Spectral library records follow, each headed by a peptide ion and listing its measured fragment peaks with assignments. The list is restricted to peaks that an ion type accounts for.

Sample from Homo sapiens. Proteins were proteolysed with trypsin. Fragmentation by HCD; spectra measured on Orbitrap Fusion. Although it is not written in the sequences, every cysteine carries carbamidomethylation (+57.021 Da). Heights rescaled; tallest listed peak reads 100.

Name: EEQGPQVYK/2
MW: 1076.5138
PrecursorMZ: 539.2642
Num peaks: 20
129.1023 90 y1-H2O
130.0866 22 y1-NH3
136.0753 14 imm Y
147.1129 38 y1
231.0977 32 a2
241.0811 32 b2-H2O
259.0919 15 b2
283.1412 30 internal QGP
292.1666 9 y2-H2O
310.1761 56 y2
325.1873 13 internal PQV
369.1402 21 b3-H2O
382.2099 13 internal GPQV
409.2450 33 y3
426.1608 9 b4-H2O
520.2794 14 y4-NH3
634.3599 38 y5
691.3793 100 y6
802.4137 43 y7-NH3
819.4264 16 y7
Estimated confidence: 99%

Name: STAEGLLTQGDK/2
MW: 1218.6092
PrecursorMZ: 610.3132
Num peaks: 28
129.1020 20 y1-H2O
130.0858 11 y1-NH3
145.0967 8 internal TA-CO
147.1123 17 y1
155.0819 8 internal TA-H2O
161.0918 24 a2
171.0766 60 b2-H2O
173.0920 25 internal TA
189.0873 30 b2
201.0865 24 internal AE
215.1399 9 internal LT
227.1761 9 internal LL
230.1133 8 internal TQ
242.1141 56 b3-H2O
258.1086 20 internal AEG
260.1227 7 b3
319.1615 20 y3
343.2003 10 internal LTQ
430.1933 18 y4-NH3
447.2195 24 y4
548.2672 69 y5
661.3511 62 y6
774.4365 22 y7
831.4572 100 y8
942.4887 12 y9-H2O
960.5043 40 y9
961.5037 41 y9 iso1
1031.5361 55 y10
Estimated confidence: 99%